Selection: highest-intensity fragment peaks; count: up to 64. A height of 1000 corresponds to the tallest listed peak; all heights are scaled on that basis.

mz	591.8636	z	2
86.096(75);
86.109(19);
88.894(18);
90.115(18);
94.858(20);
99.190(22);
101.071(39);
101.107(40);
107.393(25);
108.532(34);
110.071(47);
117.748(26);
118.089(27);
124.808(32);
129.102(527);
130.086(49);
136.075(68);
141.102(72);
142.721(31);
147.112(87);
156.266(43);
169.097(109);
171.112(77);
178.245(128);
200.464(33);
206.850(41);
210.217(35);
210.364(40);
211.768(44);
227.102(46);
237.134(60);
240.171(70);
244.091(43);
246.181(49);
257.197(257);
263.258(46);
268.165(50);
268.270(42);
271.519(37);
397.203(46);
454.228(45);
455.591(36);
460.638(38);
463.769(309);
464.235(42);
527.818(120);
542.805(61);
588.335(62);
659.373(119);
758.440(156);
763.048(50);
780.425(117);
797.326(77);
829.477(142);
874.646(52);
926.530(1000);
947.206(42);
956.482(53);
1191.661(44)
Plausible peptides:
- KKPAVAE[+14.0157]ANIK [probable]
PTMs: methylation on E7
Chemical formula: C53H95N15O15
Theoretical neutral mass: 1181.7132 Da
Mass error: -0.5 ppm
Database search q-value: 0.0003
Precursor neutral mass: 1181.713 Da
Stretches of unproven order: E7-I10
Explained peaks: 926.530 is y9, 129.102 is y1-H2O, 463.769 is y9++, 257.197 is b2, 758.440 is y7, 829.477 is y8, 527.818 is y10++, 659.373 is y6, 169.097 is internal-PA, 147.112 is y1, 171.112 is internal-AV, 86.096 is imm. L/I, 141.102 is internal-PA-CO, 240.171 is b2-NH3, 588.335 is y5, 268.165 is internal-PAV, 130.086 is y1-NH3, 101.107 is a1

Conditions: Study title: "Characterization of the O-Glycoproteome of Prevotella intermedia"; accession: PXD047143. The analysed material came from Prevotella intermedia ATCC 25611 = DSM 20706. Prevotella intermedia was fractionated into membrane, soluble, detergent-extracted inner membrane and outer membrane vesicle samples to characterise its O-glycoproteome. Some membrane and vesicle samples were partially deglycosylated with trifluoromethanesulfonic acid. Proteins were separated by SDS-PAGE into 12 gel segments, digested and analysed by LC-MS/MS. Sample conditions: strain: ATCC 25611. Digested with trypsin. The instrument in this experiment was Orbitrap Fusion Lumos.